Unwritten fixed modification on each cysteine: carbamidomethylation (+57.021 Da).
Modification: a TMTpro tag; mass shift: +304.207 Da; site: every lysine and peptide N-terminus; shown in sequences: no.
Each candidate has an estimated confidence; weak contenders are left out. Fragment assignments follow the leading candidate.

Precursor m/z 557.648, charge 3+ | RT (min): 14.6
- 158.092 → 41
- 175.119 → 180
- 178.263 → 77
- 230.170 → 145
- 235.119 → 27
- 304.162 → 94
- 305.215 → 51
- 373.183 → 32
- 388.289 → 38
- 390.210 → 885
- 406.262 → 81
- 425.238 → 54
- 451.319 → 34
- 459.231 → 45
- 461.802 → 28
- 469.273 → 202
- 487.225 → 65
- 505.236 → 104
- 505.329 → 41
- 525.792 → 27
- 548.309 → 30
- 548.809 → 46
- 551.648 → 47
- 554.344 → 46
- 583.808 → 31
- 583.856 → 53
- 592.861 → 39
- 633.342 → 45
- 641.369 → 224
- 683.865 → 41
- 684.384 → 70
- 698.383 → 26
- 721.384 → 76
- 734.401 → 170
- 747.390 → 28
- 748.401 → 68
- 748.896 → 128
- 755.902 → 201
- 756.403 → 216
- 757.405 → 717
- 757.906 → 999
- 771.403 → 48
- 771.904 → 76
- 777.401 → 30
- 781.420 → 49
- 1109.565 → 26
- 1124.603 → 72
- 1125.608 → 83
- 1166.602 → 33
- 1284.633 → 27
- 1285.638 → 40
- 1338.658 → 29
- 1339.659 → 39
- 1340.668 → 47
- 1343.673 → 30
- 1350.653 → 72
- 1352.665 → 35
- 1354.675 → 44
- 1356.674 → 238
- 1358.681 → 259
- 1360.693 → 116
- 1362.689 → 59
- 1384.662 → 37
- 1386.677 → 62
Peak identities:
m/z 175.12: y1+
m/z 304.16: y2+
m/z 505.24: y4+
m/z 469.27: y5++
m/z 1166.60: y7+
m/z 583.81: y7++
m/z 505.33: b2+
m/z 734.40: b4+
m/z 583.86: b5++
m/z 158.09: y1-NH3+
m/z 487.23: y4-H2O+
m/z 551.65: parent-H2O+++
m/z 305.22: whole tag
Plausible peptides:
1) VTNDKSNER	0.90
2) TVNDKSNER	0.05
Two adjacent residues could be the other way round.
Elemental formula: C57[13C]14H121N17[15N]4O24
Explained intensity: 16%
Bonds covered: 5 of 8
From protein: ATP-binding cassette transporter sub-family A member 14 (Abca14, Q6XBG3)
Location: 1058-1066
Species: Mus musculus
Measured neutral mass: 1669.922 Da

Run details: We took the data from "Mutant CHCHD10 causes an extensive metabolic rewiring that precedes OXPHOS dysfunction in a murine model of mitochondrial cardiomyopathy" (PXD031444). The sample analysed here came from Mus musculus. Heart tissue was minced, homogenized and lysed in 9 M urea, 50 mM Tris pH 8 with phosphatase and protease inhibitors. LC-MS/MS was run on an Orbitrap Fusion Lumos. Experimental condition: material: heart. Proteins were cut into peptides with trypsin. Acquisition details: instrument Orbitrap Fusion Lumos, fragmentation HCD.